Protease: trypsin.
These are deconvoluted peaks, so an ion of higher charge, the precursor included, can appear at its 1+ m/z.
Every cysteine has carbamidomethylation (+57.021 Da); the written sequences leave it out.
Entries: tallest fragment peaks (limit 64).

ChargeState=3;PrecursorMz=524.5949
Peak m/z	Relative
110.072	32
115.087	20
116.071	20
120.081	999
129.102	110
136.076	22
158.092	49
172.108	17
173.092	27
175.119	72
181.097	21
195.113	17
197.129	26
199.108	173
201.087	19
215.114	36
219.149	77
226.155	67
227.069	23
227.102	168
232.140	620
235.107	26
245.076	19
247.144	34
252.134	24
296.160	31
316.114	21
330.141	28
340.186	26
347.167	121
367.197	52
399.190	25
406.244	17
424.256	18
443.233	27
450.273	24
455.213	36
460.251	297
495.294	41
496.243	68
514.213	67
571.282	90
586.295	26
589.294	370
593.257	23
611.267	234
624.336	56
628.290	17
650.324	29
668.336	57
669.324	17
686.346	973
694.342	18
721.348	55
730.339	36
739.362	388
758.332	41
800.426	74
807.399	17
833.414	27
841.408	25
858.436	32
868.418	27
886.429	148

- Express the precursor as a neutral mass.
  Mass (neutral) 1570.763 Da, computed as (m/z − 1.00728) × 3.

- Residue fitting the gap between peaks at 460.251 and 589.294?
  Taking the difference yields 129.043, in agreement with glutamate (E), residue mass 129.043.

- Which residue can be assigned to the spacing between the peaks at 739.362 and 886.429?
  The spacing comes out at 147.067. That corresponds to phenylalanine (F), residue mass 147.068.

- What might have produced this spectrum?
  KPPTAEDFPELDGR
Chance of being right: 0.99

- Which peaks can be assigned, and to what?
  120.081 -> imm F; 158.092 -> y1-NH3; 173.092 -> int(TA); 175.119 -> y1; 181.097 -> int(PT-H2O); 195.113 -> int(PP); 199.108 -> int(PT); 201.087 -> int(AE); 215.114 -> y2-NH3; 226.155 -> b2; 227.102 -> int(PE); 232.140 -> y2; 245.076 -> int(ED); 296.160 -> int(PPT); 316.114 -> int(AED); 330.141 -> y3-NH3; 340.186 -> int(PEL); 347.167 -> y3; 367.197 -> int(PPTA); 399.190 -> int(PTAE); 406.244 -> b4-H2O; 424.256 -> b4; 455.213 -> int(PELD); 460.251 -> y4; 495.294 -> b5; 496.243 -> int(PPTAE); 514.213 -> int(PTAED); 571.282 -> y5-H2O; 589.294 -> y5; 611.267 -> int(PPTAED); 624.336 -> b6; 668.336 -> y6-H2O; 669.324 -> y6-NH3; 686.346 -> y6; 721.348 -> b7-H2O; 739.362 -> b7; 833.414 -> y7; 858.436 -> a8; 868.418 -> b8-H2O; 886.429 -> b8